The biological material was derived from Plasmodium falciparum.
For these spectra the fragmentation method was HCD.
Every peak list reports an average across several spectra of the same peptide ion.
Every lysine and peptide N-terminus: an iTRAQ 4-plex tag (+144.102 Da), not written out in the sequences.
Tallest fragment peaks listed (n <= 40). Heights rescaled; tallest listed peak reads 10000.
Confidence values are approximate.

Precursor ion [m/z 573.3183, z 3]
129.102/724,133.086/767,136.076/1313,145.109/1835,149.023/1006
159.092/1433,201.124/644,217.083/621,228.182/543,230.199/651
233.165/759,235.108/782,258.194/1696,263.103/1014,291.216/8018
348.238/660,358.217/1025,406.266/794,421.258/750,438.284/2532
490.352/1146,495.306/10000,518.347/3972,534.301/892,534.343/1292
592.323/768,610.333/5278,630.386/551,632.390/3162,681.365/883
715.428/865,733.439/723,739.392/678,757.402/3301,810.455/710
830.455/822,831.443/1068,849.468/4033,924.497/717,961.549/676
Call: LFLNTDIFDGFK
P(correct): 99%
Other contenders: none close
PTMs: only the fixed ones
Calculated mass: 1716.9330 Da
Matched intensity: 73%
Cleavages seen: 9 of 11
Stretches of unproven order: F2-L3, D6-I7
Labelled peaks: 291.216 (y1 +K), 438.284 (y2 +F), 495.306 (y3 +G), 610.333 (y4 +D), 757.402 (y5 +F), 258.194 (b1 +L), 518.347 (b3 +FL), 632.390 (b4 +N), 733.439 (b5 +T), 961.549 (b7 +DI), 421.258 (y2-NH3), 592.323 (y4-H2O), 739.392 (y5-H2O), 715.428 (b5-H2O), 830.455 (b6-H2O), 831.443 (b6-NH3), 230.199 (a1), 490.352 (a3), 217.083 (int(TD)), 235.108 (int(FD-CO)), 263.103 (int(FD)), 145.109 (tag ion)